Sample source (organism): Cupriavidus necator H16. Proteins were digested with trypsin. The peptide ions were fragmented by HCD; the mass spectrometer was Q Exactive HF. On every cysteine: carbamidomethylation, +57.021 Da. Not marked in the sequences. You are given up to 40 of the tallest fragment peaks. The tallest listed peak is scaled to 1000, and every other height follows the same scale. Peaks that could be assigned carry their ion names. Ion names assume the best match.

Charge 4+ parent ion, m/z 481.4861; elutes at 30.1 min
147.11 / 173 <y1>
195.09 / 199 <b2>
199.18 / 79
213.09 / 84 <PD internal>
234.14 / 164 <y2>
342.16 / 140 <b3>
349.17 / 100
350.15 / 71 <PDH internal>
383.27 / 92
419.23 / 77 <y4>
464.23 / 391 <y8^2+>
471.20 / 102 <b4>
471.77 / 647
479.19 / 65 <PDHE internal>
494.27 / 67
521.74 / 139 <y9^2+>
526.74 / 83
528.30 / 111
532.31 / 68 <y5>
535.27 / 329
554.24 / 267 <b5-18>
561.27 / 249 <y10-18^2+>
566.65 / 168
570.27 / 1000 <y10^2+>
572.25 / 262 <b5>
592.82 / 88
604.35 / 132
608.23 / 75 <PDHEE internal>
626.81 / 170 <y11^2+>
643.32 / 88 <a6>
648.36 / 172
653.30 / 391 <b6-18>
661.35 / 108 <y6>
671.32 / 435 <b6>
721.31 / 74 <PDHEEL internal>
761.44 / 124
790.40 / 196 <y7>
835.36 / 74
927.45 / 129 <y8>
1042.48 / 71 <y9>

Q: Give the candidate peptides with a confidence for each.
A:
1. GHFETVIPDHEELNASK | 0.99
Probable co-eluting peptide: QALLSVSDK (2+), giving y3 349.17, y5 535.27, y6 648.36, y7 761.44